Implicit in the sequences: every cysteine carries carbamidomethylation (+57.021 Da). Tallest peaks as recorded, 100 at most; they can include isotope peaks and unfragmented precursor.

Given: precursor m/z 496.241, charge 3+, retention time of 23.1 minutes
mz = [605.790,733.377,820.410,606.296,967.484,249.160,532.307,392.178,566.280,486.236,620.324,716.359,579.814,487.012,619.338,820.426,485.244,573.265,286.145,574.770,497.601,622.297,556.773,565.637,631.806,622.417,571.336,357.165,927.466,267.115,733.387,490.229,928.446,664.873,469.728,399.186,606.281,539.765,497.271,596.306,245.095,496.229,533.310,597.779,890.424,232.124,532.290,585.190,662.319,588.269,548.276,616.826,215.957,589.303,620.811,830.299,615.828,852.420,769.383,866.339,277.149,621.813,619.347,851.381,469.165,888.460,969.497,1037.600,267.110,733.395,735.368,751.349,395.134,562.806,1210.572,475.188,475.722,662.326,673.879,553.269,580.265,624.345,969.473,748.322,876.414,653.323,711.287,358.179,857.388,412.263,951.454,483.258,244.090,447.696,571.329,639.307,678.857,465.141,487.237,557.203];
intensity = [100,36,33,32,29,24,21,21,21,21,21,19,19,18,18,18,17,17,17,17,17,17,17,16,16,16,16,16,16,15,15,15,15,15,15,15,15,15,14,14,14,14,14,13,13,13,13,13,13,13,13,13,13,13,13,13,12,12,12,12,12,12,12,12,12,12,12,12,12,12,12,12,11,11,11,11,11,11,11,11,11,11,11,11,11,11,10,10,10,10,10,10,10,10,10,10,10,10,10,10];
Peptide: YIDQFSNSGEAKK [99%]
Modifications: none
Formula: C65H99N17O23
Theoretical neutral mass: 1485.7100 Da
Backbone bonds with an ion: 8 of 12
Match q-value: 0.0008
Source protein: PAC2 family protein (NEF87_002669, A0ABY6HV02)
Protein positions: 169-181
Organism: Candidatus Lokiarchaeum
Precursor neutral mass: 1485.701 Da
Fragment matches:
249.160: a2
277.149: b2
392.178: b3
532.307: y5
533.310: y5 isotope
539.765: y10-NH3²⁺
548.276: y10²⁺
605.790: y11²⁺
606.296: y11²⁺ isotope
619.338: y6
653.323: y12-H2O²⁺
662.326: y12²⁺
716.359: y7-NH3
733.387: y7
820.410: y8
967.484: y9
1210.572: y11

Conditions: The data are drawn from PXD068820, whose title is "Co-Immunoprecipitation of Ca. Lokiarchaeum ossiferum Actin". Sample origin: Candidatus Lokiarchaeum ossiferum. Recorded for this sample: material: formaldehyde-crosslinked cell lysate; treatment: anti-Lokiactin antibody pull-down; extract: immunoprecipitation, on-bead digest. The proteins underwent trypsin digestion. Note that the instrument was timsTOF HT.